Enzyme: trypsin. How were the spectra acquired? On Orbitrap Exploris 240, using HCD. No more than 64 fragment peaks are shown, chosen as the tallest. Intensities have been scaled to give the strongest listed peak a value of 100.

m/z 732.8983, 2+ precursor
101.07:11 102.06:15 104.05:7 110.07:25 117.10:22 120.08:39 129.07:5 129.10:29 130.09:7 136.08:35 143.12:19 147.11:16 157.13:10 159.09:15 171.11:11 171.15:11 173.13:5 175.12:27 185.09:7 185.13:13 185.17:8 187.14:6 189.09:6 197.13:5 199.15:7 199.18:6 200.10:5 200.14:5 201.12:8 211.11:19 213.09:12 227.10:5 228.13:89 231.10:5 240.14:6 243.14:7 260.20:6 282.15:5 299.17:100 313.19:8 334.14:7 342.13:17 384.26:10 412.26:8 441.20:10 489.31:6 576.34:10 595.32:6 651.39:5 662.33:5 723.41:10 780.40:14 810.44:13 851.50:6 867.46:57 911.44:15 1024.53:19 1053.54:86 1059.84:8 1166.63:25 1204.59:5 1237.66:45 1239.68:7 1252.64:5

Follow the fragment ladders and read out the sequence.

The precursor ion at m/z 732.8983 carries charge 2+, so its neutral mass is 1463.782 Da.

y-ion ladder, read starting at the C-terminus, from H2O plus a proton (19.018):
y1 147.11: +128.09 = K
y2 260.20: +113.09 = L/I
y4 489.31: +229.11 = a gap, perhaps Q + T
y5 576.34: +87.03 = S
y6 723.41: +147.07 = F
y7 810.44: +87.03 = S
y8 867.46: +57.02 = G
y9 1053.54: +186.08 = W
y10 1166.63: +113.09 = L/I
y11 1237.66: +71.03 = A
Mass difference, last y ion to MH+: 227.13 = a gap, perhaps A + R, or L/I + N, or Q + V

b series read N-terminus first; origin at a proton (1.007):
b2 228.13: +227.12 = a gap, perhaps A + R, or L/I + N, or Q + V
b3 299.17: +71.04 = A
b4 412.26: +113.09 = L/I

Putting the steps together: <gap 227.12>ALWGSFS<gap 229.11>LK. This is not a full sequence. L stands for leucine or isoleucine, which have the same mass.

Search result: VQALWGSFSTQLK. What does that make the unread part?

The gap of 227.12 is VQ, calculated 227.127.
The gap of 229.11 is TQ, calculated 229.106.
The peptide's calculated mass is 1463.777 Da.

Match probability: 0.99
Peak labels: 101.07 = Imm-Q, 120.08 = Imm-F, 129.10 = y1-H2O, 130.09 = y1-NH3, 147.11 = y1, 157.13 = int(AL-CO), 159.09 = Imm-W, 185.13 = int(AL), 189.09 = int(ST), 200.10 = int(QA), 200.14 = a2, 211.11 = b2-NH3, 228.13 = b2, 260.20 = y2, 282.15 = b3-NH3, 299.17 = b3, 313.19 = int(QAL), 384.26 = a4, 412.26 = b4, 489.31 = y4, 576.34 = y5, 723.41 = y6, 810.44 = y7, 867.46 = y8, 1053.54 = y9, 1166.63 = y10, 1237.66 = y11